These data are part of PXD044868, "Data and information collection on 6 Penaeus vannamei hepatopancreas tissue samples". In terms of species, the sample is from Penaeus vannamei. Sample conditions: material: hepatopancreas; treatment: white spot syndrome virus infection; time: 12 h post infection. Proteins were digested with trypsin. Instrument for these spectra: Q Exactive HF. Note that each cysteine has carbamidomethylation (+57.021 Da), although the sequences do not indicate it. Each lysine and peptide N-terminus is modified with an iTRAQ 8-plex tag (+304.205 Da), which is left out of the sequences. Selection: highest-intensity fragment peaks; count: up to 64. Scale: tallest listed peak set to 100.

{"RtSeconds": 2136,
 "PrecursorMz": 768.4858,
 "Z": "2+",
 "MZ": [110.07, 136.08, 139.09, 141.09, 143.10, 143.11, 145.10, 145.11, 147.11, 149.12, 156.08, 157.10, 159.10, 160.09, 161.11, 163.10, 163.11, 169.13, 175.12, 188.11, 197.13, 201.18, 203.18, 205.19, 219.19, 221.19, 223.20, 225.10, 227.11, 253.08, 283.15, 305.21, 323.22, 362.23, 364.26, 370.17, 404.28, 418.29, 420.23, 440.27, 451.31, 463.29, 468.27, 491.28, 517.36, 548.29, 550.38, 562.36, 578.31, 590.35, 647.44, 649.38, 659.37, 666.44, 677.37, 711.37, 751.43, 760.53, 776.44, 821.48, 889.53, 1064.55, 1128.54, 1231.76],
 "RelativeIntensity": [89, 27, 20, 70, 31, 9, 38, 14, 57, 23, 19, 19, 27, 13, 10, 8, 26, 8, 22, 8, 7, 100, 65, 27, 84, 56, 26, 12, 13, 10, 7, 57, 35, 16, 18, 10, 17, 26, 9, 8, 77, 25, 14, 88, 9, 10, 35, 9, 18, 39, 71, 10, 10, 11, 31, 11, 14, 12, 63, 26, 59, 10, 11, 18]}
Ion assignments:
  362.23 b1
  451.31 y1
  550.38 y2
  578.31 b3
  647.44 y3
  649.38 a4
  659.37 b4-H2O
  677.37 b4
  760.53 y4
  776.44 b5
  889.53 b6
Likeliest peptide: GESVVIPVK - 99%
Chemical formula: C56[13C]14H122N16[15N]2O19
Share of listed intensity explained: 22%
Order not shown by the fragments: E2-S3